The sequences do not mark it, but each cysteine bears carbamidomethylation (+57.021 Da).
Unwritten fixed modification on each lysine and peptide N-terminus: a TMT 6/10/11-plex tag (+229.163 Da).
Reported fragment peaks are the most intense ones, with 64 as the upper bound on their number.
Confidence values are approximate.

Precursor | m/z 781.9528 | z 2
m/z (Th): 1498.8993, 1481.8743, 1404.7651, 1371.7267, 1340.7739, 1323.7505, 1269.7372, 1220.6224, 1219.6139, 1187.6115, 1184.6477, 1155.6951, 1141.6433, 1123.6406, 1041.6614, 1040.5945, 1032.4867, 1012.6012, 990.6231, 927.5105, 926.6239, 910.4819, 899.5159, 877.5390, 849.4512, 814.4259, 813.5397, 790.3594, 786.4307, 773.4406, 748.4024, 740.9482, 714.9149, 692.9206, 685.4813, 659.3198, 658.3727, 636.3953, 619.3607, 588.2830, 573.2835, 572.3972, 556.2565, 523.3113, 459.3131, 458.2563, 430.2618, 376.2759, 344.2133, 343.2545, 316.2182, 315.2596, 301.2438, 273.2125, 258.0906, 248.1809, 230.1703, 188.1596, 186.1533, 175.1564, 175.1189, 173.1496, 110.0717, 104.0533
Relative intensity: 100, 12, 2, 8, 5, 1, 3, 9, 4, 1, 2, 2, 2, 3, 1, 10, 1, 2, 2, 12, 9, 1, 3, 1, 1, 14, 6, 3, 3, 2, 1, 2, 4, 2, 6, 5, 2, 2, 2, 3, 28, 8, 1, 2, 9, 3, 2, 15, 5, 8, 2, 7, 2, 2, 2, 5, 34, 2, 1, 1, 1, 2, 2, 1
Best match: NNDIQLLM(ox)K (high)
Modified residues: oxidation on M8
Matched intensity: 46%
Order not shown by the fragments: none
Ions assigned: 230.1703: whole tag, 573.2835: b3, 376.2759: y1, 814.4259: b5, 927.5105: b6, 1040.5945: b7, 459.3131: y2-CH4SO, 926.6239: y6-CH4SO, 572.3972: y3-CH4SO, 813.5397: y5-CH4SO, 685.4813: y4-CH4SO, 344.2133: b1, 899.5159: a6, 786.4307: a5, 458.2563: b2, 773.4406: prec-NH3++, 1155.6951: y8-CH4SO, 1012.6012: a7, 316.2182: a1, 523.3113: y2, 430.2618: a2, 990.6231: y6, 636.3953: y3, 104.0533: immonium M, 556.2565: b3-NH3, 877.5390: y5, 910.4819: b6-NH3

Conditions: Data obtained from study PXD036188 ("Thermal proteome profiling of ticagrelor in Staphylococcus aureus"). Sample source (organism): Staphylococcus aureus. Two-dimensional thermal proteome profiling (temperature and ticagrelor concentration) was used to find proteins whose stability or abundance changes when Staphylococcus aureus lysate or live cells are exposed to the antiplatelet drug ticagrelor. This was part of a study of drug combinations in Gram-positive bacteria, where ticagrelor synergised with cationic antibiotics. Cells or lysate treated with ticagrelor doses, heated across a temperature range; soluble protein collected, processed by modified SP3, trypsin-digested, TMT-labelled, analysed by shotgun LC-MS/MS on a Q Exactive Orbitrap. enzyme=trypsin. Instrument for these spectra: Q Exactive.